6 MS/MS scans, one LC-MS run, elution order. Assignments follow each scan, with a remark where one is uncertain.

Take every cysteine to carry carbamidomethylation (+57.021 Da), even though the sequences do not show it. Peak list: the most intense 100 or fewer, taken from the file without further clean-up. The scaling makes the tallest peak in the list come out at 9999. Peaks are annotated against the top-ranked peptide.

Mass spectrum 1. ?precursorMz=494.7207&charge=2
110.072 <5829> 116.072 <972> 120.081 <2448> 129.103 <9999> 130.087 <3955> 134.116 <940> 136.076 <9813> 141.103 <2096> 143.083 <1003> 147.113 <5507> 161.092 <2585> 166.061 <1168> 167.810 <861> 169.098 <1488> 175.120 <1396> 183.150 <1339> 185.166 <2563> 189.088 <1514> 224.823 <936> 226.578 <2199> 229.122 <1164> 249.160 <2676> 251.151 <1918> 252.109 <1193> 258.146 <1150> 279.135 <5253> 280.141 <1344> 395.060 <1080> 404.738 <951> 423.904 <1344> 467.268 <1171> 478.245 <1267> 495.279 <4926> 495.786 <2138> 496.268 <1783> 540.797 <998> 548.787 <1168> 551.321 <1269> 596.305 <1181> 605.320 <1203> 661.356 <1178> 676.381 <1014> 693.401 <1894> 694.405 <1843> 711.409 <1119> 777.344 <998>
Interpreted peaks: -
Peptide: not identified

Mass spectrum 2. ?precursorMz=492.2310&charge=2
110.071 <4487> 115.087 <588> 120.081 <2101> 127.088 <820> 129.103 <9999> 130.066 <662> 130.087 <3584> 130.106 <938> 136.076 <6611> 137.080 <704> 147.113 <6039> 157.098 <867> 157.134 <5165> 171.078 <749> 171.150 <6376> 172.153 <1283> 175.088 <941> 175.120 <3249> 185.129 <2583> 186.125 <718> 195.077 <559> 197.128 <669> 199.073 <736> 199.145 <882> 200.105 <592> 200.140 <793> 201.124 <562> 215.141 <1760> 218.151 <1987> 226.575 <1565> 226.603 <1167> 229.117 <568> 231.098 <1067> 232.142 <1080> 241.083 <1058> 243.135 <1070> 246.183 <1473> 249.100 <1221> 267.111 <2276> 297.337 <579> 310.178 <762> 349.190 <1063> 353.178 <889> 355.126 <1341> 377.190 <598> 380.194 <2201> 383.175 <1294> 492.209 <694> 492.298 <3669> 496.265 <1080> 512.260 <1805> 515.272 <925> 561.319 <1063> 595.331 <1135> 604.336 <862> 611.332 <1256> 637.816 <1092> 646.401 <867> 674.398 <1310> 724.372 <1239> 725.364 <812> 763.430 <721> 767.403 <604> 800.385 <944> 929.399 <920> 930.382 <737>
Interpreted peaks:
- 147.113: y1
- 218.151: y2
- 349.190: y3
- 512.260: y4
- 611.332: y5
- 725.364: y6
- 129.103: y1-H2O
- 130.087: y1-NH3
- 200.140: y2-H2O
- 201.124: y2-NH3
- 241.083: b2-H2O
- 355.126: b3-H2O
- 231.098: a2
- 136.076: imm Y
- 130.106: y1-H2O 13C
- 137.080: imm Y 13C
Peptide: EENVYMAK
Conf.: very likely, 95%

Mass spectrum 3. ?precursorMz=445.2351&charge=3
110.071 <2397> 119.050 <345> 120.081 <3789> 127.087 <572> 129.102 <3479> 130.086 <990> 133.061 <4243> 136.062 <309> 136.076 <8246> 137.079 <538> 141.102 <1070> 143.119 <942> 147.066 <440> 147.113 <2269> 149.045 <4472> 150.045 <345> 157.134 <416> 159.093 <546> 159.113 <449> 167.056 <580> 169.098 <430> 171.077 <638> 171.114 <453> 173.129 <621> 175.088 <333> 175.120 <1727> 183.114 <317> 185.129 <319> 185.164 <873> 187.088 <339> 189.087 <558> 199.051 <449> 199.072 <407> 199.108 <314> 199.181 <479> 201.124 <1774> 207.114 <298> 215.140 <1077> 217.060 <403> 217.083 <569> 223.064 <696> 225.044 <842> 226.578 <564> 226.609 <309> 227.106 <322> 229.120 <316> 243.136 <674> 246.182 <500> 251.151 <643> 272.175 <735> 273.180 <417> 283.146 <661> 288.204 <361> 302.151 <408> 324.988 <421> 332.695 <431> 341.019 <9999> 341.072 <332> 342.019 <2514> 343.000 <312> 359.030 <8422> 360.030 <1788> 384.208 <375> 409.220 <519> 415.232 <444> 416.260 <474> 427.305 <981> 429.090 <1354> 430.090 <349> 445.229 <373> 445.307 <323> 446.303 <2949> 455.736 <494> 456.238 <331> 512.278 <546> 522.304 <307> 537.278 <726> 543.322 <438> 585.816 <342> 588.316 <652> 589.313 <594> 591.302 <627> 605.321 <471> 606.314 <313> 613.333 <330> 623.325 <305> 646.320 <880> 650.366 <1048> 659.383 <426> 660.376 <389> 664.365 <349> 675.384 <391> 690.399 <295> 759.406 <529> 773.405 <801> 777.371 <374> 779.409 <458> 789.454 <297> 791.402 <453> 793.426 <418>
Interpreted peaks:
- 175.120: y1
- 409.220: y3
- 522.304: y4
- 773.405: y6
- 455.736: y7(2+)
- 512.278: y8(2+)
- 585.816: y9(2+)
- 283.146: a2
- 445.229: prec(3+)
- 110.071: imm H
- 120.081: imm F
- 136.076: imm Y
- 137.079: imm Y 13C
- 456.238: y7(2+) 13C
Peptide: YFIHNHLSFR
Conf.: likely, 80%
Not ruled out: none of these - long shot, 20%

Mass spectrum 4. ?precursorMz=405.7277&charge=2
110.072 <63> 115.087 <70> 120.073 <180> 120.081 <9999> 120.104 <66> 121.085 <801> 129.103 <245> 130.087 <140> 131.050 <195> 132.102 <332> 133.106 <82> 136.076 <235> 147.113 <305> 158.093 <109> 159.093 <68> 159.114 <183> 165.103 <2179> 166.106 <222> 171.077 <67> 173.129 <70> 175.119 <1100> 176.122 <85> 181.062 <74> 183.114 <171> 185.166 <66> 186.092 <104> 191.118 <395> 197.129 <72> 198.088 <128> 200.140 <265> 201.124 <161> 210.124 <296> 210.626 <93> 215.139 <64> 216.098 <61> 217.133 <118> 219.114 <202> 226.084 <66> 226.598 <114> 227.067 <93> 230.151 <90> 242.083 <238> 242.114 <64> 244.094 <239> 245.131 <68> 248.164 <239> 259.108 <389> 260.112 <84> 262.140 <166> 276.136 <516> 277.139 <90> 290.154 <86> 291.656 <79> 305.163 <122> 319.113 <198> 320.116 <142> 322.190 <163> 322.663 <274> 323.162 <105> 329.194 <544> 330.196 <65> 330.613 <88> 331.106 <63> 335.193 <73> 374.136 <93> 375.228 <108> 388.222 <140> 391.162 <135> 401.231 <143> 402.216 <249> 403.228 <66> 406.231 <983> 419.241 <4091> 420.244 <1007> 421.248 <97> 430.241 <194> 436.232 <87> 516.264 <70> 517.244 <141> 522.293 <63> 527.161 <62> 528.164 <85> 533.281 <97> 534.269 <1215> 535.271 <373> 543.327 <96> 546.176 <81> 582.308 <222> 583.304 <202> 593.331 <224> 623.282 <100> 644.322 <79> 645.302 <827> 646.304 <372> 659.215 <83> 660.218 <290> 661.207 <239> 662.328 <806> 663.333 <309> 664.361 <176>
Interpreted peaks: -
Peptide: none found

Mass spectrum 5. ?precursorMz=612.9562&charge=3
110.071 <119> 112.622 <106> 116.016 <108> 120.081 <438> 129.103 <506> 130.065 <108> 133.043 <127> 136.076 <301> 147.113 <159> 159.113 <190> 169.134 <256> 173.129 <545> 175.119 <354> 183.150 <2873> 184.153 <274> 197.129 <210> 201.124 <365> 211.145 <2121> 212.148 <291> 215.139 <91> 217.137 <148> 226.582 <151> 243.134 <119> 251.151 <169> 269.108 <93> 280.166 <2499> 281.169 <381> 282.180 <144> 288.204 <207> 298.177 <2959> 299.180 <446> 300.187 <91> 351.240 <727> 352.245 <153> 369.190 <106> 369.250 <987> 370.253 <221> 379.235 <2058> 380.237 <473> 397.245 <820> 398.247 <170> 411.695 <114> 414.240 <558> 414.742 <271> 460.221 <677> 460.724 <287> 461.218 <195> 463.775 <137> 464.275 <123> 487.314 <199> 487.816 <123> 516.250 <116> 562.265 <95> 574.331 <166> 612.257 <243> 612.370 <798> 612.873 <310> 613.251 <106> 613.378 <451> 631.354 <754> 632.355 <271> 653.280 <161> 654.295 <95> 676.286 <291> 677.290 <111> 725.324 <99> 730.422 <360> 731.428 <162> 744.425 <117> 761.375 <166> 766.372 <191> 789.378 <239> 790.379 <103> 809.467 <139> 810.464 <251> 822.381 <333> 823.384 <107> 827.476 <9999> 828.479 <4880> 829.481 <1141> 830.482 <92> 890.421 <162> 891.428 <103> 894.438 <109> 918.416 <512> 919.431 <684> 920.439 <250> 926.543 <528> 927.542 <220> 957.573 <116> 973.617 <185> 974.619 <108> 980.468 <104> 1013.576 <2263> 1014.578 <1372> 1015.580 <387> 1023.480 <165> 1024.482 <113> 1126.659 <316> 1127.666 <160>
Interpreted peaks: -
Peptide: no reliable match

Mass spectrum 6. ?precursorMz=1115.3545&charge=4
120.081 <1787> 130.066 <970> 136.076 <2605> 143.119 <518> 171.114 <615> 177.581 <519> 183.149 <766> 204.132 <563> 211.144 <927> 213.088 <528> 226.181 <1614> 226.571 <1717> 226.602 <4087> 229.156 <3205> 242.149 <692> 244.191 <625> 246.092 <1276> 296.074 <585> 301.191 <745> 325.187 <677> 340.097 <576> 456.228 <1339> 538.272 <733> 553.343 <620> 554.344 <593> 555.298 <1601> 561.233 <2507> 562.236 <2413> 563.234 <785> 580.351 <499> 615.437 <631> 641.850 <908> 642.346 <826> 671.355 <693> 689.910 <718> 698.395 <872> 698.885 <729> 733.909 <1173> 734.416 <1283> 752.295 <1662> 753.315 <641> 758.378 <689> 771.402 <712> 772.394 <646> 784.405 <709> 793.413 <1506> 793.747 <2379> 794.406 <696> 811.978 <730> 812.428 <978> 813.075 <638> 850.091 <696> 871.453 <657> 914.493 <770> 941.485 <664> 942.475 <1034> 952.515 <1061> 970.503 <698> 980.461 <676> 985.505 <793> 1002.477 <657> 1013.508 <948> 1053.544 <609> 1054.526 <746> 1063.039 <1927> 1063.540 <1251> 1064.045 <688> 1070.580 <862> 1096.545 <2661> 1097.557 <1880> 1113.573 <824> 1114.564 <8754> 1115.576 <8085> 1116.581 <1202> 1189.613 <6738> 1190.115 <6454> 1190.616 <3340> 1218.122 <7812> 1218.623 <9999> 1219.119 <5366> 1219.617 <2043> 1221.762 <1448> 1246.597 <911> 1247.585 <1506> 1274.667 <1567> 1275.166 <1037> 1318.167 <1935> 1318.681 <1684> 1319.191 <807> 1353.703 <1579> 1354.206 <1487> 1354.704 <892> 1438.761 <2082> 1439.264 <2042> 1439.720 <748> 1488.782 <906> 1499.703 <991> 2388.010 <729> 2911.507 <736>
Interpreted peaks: -
Peptide: no confident match

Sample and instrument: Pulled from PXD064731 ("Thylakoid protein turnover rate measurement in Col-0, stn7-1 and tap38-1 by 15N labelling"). Sample from Arabidopsis thaliana. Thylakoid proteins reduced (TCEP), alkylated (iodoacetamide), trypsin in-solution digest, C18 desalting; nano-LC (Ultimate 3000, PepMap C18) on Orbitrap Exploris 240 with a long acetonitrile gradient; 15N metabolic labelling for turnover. Sample conditions: strain: Col-0; genotype: wild type; treatment: 15N metabolic labelling. The proteins were cleaved with trypsin. The fragmentation method was HCD, and the measurements were made on Orbitrap Exploris 240.